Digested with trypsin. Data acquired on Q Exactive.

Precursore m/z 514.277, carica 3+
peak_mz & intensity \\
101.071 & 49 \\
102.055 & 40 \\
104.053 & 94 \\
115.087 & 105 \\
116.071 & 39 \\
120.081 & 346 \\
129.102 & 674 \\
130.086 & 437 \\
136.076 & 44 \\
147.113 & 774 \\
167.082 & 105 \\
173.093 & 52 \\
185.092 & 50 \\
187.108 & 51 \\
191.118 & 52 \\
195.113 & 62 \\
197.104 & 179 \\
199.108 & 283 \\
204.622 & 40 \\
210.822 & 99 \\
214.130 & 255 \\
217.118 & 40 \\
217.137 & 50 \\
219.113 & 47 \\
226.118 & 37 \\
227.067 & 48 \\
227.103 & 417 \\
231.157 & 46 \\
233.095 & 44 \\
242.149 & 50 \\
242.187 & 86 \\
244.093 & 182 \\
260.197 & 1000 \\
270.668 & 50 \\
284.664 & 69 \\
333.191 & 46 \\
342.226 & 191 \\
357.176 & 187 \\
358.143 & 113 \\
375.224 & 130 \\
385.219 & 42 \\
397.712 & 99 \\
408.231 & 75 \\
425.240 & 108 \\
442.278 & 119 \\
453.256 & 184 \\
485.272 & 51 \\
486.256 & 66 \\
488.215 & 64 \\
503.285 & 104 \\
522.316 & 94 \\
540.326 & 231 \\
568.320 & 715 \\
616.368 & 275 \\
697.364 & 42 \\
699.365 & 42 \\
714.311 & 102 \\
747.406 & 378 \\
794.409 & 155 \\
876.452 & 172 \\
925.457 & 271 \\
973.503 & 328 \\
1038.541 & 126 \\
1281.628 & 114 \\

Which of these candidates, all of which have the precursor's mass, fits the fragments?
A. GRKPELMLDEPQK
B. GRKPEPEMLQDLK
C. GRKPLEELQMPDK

Answer: B
b and y ion matches: 6 for A, 17 for B and 3 for C.

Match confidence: 0.99
Interpreted peaks:
- y1, 147.113
- y2, 260.197
- y3, 375.224
- y4, 503.285
- y5, 616.368
- y6, 747.406
- y7, 876.452
- y8, 973.503
- b2, 214.130
- b3, 342.226
- b5, 568.320
- b5 2+, 284.664
- b6 2+, 333.191
- b7 2+, 397.712
- b8, 925.457
- b9, 1038.541
- b11, 1281.628
- y1-H2O, 129.102
- y1-NH3, 130.086
- y2-H2O, 242.187
- y4-H2O, 485.272
- y4-NH3, 486.256
- b2-NH3, 197.104
- a5, 540.326
- PE-CO internal, 199.108
- PE internal, 227.103
- LQ internal, 242.149
- QD internal, 244.093
- LQD internal, 357.176
- PEM internal, 358.143
- MLQD internal, 488.215
- PEMLQD internal, 714.311
- imm. Q, 101.071
- imm. E, 102.055
- imm. M, 104.053